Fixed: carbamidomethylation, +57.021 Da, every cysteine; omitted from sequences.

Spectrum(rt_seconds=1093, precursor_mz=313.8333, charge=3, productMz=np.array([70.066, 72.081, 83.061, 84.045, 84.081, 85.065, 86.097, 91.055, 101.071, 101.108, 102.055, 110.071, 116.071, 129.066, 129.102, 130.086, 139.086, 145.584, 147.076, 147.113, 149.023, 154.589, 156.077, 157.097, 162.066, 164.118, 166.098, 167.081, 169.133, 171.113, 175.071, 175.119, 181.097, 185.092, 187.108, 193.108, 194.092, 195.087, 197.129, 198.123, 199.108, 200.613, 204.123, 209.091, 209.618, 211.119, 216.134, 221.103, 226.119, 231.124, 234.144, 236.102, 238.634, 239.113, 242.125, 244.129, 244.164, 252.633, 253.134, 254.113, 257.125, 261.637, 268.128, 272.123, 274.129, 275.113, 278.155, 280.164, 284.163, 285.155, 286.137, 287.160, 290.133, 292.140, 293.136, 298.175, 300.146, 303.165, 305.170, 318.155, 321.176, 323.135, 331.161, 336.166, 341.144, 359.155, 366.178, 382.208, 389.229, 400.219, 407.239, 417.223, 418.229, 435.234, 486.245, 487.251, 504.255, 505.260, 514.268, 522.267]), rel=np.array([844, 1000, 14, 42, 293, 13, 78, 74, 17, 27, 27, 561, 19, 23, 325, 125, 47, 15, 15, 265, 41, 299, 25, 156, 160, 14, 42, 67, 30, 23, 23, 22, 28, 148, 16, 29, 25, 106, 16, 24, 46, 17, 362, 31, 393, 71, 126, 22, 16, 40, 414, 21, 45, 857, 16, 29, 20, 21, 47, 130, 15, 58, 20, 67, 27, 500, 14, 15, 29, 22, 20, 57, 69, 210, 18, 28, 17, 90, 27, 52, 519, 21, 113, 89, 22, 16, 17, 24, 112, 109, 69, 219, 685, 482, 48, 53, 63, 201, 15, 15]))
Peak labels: imm. V 72.081; b2 239.113; imm. P 70.066; y4 418.229; imm. H 110.071; y3 321.176; b4 435.234; y2 234.144; y4++ 209.618; y1-H2O 129.102; imm. K-NH3 84.081; y1 147.113; b4-H2O 417.223; y5 505.260; SP-CO internal 157.097; SP internal 185.092; SPS-H2O internal 254.113; y2-H2O 216.134; y1-NH3 130.086; y4-H2O 400.219; y3-H2O 303.165; b3 336.166; a2 211.119; a4 407.239; SP-H2O internal 167.081; SPS internal 272.123; b5-H2O 504.255; b5++ 261.637; y5-H2O 487.251; b3-H2O 318.155; y5++ 253.134; TP internal 199.108; PV-CO internal 169.133; y5-H2O++ 244.129; TPV internal 298.175; TP-H2O internal 181.097; imm. K 101.108; SS internal 175.071; TP-CO internal 171.113; b2-H2O 221.103; b5-H2O++ 252.633; y4-H2O++ 200.613; VS internal 187.108; PV internal 197.129; SPSS internal 359.155; SS-CO internal 147.076; b5 522.267; TPV-H2O internal 280.164
Putative peptide: HTPVSPSSK
Confidence: 99%
Runners-up: none
Calculated mass: 938.4821 Da | Precursor mass error: -4.3 ppm | Bond coverage: 7 of 8 | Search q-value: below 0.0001 | Source protein: Ankyrin-2 (Ank2, Q8C8R3) | Protein's organism: Mus musculus | Residues whose order the peaks leave open: H1-T2

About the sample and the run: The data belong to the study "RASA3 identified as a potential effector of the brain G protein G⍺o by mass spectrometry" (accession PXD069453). The sample under study is from Mus musculus. Sample conditions: material: whole brain lysate immunoprecipitate; treatment: anti-Gαo IP, GTPγS; dose: 100 µM nucleotide; extract: gel plug in-gel tryptic digest. The peptides come from proteins digested with trypsin. Fragment spectra were generated by HCD and measured on Q Exactive Plus.